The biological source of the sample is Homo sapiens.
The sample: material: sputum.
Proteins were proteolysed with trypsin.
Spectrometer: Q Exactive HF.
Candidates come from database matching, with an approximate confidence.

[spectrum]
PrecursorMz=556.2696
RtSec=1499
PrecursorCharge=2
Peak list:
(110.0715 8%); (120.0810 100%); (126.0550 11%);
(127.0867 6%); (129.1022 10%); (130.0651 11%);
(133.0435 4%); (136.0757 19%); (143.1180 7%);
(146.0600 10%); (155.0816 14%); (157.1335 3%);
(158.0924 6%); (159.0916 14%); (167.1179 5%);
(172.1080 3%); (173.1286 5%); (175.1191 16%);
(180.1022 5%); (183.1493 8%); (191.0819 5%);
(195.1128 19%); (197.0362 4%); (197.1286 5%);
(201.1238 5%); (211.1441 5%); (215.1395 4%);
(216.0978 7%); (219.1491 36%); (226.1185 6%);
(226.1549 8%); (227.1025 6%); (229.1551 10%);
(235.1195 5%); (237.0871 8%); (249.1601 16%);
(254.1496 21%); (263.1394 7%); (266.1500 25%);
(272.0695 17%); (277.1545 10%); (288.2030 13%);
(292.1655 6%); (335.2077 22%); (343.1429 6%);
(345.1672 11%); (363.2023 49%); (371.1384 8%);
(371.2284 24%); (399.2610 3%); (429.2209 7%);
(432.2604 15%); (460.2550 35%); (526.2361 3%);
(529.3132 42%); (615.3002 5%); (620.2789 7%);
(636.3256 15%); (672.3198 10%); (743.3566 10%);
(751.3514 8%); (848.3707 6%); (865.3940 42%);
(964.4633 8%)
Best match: FVNDQFWR (good)
Formula: C53H70N14O13; Precursor error: -0.0 ppm; Share of listed intensity explained: 29%; Cleavages seen: 4 of 7; Source protein: Neutrophil collagenase (MMP8, P22894); Position in protein: 390-397; Protein's organism: Homo sapiens; Specificity: one end was not made by the enzyme; Stretches of unproven order: N3-D4, Q5-W7
Peaks accounted for: imm. F at 120.08, y1-NH3 at 158.09, imm. W at 159.09, y1 at 175.12, a2 at 219.15, y4 at 636.33, y6-NH3 at 848.37, y6 at 865.39, y7 at 964.46